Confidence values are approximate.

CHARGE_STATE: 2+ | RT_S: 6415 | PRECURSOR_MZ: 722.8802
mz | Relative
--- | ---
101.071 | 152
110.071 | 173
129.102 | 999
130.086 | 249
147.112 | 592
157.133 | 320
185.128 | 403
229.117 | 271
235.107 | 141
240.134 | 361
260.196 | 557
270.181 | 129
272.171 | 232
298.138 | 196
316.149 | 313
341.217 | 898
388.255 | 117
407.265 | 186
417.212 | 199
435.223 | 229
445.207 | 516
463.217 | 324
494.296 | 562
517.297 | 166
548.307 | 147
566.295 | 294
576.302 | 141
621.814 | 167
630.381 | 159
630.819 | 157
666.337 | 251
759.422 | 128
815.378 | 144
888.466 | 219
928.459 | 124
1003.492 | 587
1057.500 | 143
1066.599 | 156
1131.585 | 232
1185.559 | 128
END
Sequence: LAEKDEEIEQIK
Match confidence: 99%
Modified residues: none | Calculated mass: 1443.7457 Da | Precursor error: +0.1 ppm | Share of listed intensity explained: 55% | Backbone bonds with an ion: 11 of 11
Fragment matches: y1-H2O 129.102, y1 147.112, y8 1003.492, y2 260.196, b2 185.128, a2 157.133, y9++ 566.295, y11++ 666.337, y1-NH3 130.086, y9 1131.585, y7 888.466, y10-H2O++ 621.814, y4 517.297, y5 630.381, y10++ 630.819, Imm-Q 101.071, b7 815.378, b9 1057.500, b10 1185.559, y6 759.422, b8 928.459, y3 388.255

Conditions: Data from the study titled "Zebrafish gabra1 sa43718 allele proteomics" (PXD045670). This one is from Danio rerio. The sample: material: whole brain homogenate. Peptides were produced with trypsin as the protease. What were the spectra measured on? Q Exactive.